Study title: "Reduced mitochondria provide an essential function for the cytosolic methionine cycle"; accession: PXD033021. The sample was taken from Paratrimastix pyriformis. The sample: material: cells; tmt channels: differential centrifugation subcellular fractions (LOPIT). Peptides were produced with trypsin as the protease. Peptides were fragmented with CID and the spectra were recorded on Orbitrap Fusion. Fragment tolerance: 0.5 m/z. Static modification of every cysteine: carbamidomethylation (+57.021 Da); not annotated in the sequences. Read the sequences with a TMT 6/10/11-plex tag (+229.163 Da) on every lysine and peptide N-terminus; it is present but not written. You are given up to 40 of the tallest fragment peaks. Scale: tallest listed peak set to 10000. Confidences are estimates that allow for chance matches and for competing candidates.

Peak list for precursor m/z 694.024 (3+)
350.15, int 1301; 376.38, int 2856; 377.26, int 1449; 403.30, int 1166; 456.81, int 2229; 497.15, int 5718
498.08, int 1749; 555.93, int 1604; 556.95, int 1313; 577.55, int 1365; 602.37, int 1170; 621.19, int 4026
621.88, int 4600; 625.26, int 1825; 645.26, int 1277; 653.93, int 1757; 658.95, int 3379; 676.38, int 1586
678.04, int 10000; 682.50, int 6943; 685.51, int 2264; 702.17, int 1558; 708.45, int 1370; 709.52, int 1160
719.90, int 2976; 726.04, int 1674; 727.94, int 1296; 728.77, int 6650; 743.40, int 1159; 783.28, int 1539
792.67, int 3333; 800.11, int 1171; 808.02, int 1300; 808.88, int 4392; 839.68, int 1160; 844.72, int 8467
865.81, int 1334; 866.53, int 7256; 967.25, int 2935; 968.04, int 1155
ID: TELEPLSELITQFN[Deamidated]SE (80%); TELEPLSELITQ[Deamidated]FNSE (5%)
From protein: Maintenance of ploidy protein mob1 (PAPYR_6537, A0ABQ8UF37) | Protein positions: 201-216 | Species: Paratrimastix pyriformis | Observed mass: 2079.050 Da
Matched peaks for the leading candidate:
350.15, int 1301 (y3); 376.38, int 2856 (none); 377.26, int 1449 (none); 403.30, int 1166 (none); 456.81, int 2229 (none); 497.15, int 5718 (y4)
498.08, int 1749 (y4 iso1); 555.93, int 1604 (b8-H2O^2); 556.95, int 1313 (none); 577.55, int 1365 (none); 602.37, int 1170 (none); 621.19, int 4026 (b9^2)
621.88, int 4600 (none); 625.26, int 1825 (y5); 645.26, int 1277 (none); 653.93, int 1757 (none); 658.95, int 3379 (none); 676.38, int 1586 (none)
678.04, int 10000 (b10^2); 682.50, int 6943 (none); 685.51, int 2264 (none); 702.17, int 1558 (b4); 708.45, int 1370 (none); 709.52, int 1160 (none)
719.90, int 2976 (none); 726.04, int 1674 (y6); 727.94, int 1296 (none); 728.77, int 6650 (b11^2); 743.40, int 1159 (none); 783.28, int 1539 (none)
792.67, int 3333 (b12^2); 800.11, int 1171 (none); 808.02, int 1300 (none); 808.88, int 4392 (none); 839.68, int 1160 (none); 844.72, int 8467 (none)
865.81, int 1334 (b13^2); 866.53, int 7256 (none); 967.25, int 2935 (b15^2); 968.04, int 1155 (none)